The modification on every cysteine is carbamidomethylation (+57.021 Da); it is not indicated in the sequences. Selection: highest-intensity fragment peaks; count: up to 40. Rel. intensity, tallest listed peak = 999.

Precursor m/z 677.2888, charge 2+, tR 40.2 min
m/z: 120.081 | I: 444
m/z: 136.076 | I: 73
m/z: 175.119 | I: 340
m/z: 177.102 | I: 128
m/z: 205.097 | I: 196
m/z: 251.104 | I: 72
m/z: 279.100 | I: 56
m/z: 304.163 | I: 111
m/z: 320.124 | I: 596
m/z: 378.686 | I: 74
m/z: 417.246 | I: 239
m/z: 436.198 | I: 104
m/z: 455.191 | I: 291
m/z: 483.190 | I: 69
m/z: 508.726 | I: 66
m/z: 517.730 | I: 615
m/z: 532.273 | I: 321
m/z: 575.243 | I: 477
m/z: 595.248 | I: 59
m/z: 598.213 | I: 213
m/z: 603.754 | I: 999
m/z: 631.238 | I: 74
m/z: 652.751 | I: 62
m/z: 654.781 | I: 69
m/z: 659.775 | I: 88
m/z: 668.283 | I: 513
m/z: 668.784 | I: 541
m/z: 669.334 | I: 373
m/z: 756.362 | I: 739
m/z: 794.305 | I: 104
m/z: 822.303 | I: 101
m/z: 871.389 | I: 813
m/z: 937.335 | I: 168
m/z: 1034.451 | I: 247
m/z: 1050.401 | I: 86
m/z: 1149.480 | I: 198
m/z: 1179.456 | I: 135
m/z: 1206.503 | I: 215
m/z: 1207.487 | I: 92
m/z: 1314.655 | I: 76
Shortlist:
* FGDYDSHDIER (high)
Modifications: none
Monoisotopic mass: 1352.5633 Da
Precursor mass error: -0.2 ppm
Cleavages seen: 10 of 10
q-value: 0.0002
Protein: Pre-mRNA-splicing factor spp42 (spp42, O14187)
Position in protein: 1692-1702
Organism: Schizosaccharomyces pombe
Neutral mass: 1352.563 Da
Residues the ladder does not order: none
Labelled peaks: 175.119: y1 | 304.163: y2 | 417.246: y3 | 532.273: y4 | 669.334: y5 | 756.362: y6 | 378.686: y6++ | 871.389: y7 | 436.198: y7++ | 1034.451: y8 | 517.730: y8++ | 1149.480: y9 | 575.243: y9++ | 1206.503: y10 | 603.754: y10++ | 205.097: b2 | 320.124: b3 | 483.190: b4 | 598.213: b5 | 822.303: b7 | 937.335: b8 | 1179.456: b10 | 508.726: y8-H2O++ | 177.102: a2 | 455.191: a4 | 794.305: a7 | 668.283: prec-H2O++ | 120.081: immonium F | 136.076: immonium Y | 668.784: prec-H2O++ iso1

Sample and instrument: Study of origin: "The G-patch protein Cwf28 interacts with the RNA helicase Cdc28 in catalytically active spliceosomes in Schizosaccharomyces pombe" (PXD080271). Species sampled: Schizosaccharomyces pombe. Recorded for this sample: strain: h- cwf28-TAP::KanMX4; genotype: Cwf28 C-terminally TAP-tagged; material: tandem affinity purification eluate from cells; treatment: bait: Cwf28-TAP; medium: YE + 5S, 32 °C; extract: tandem affinity purification, tryptic digest. The protein sample was treated with trypsin for digestion. Setup: LTQ Orbitrap Elite, HCD.